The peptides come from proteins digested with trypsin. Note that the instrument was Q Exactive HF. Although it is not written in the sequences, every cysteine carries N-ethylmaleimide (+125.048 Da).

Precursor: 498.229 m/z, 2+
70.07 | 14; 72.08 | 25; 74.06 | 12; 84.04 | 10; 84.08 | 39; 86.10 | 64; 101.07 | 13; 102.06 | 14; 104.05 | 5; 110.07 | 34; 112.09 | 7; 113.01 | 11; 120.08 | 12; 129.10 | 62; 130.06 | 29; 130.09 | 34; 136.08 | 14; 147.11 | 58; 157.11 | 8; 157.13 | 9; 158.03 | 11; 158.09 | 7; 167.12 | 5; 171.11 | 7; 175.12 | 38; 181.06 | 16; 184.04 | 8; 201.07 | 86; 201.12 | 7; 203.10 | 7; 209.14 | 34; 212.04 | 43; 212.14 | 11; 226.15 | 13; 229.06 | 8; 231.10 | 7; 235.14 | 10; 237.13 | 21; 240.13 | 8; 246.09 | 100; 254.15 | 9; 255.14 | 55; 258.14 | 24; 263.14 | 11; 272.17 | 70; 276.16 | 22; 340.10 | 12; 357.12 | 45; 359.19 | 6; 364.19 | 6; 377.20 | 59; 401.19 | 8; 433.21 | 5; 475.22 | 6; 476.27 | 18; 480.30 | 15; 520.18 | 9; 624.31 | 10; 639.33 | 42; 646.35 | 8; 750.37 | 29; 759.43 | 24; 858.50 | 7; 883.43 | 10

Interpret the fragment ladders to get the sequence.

Precursor m/z 498.229, charge 2+, neutral mass 994.443 Da.

y series (read from the C-terminus; start 19.018, water plus a proton):
y1 147.11: +128.09 = K
y2 276.16: +129.05 = E
y3 377.20: +101.04 = T
y4 476.27: +99.07 = V
y5 639.33: +163.06 = Y
Spacing between the final y ion and MH+: 356.12 = a gap that may be C(+125.05) + Q (this step gives no order)

b ions in order from the N-terminus, measured from a proton (1.007):
b2 357.12: +356.11 = a gap that may be C(+125.05) + Q (this step gives no order)
b3 520.18: +163.06 = Y

From these steps alone: [356.11 Da]YVTEK.

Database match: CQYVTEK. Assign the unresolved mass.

- C(nem)Q: calculated 356.115, observed 356.11
Total: 994.443 Da calculated, 994.443 Da from the precursor.

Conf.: high
Peak identities: [(72.08, "Imm-V"), (74.06, "Imm-T"), (84.04, "Imm-E-H2O"), (84.08, "Imm-K-NH3"), (101.07, "Imm-Q"), (102.06, "Imm-E"), (129.10, "y1-H2O"), (130.09, "y1-NH3"), (136.08, "Imm-Y"), (147.11, "y1"), (201.07, "a1"), (258.14, "y2-H2O"), (276.16, "y2"), (340.10, "b2-NH3"), (357.12, "b2"), (359.19, "y3-H2O"), (364.19, "int YVT"), (377.20, "y3"), (476.27, "y4"), (520.18, "b3"), (639.33, "y5"), (750.37, "y6-NH3")]